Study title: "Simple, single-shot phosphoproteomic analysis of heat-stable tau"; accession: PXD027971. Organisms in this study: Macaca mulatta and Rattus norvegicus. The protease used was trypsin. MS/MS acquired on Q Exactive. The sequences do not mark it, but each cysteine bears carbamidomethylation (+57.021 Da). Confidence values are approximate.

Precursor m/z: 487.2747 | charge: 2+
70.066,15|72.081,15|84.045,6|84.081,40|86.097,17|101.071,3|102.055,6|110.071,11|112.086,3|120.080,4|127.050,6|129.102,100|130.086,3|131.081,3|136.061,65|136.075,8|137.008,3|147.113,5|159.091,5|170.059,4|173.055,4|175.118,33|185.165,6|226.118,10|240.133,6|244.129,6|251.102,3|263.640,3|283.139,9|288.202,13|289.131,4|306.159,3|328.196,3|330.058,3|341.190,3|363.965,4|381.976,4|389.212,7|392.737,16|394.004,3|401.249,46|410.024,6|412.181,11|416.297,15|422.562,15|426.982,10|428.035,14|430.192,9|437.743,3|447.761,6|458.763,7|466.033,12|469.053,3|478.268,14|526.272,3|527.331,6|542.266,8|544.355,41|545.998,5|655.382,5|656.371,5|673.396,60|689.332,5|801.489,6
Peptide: GDKEQKLR [confident]
PTMs: none | Formula: C40H72N14O14 | Monoisotopic mass: 972.5352 Da | Mass error: -0.4 ppm | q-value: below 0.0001 | Stretches of unproven order: none
Matched peaks:
ion	m/z
y5	673.396
y6^2	401.249
y4	544.355
imm(K-17)	84.081
y1	175.118
imm(L/I)	86.097
y6-17^2	392.737
y3	416.297
parent-18^2	478.268
y2	288.202
b4-18	412.181
b4	430.192
b3-18	283.139
y7^2	458.763
imm(E)	102.055
y4-17	527.331
y6	801.489
int DK	244.129
imm(E-18)	84.045
y5-18	655.382
y5-17	656.371
b2	173.055
imm(Q)	101.071
y5-18^2	328.196
imm(R-17)	112.086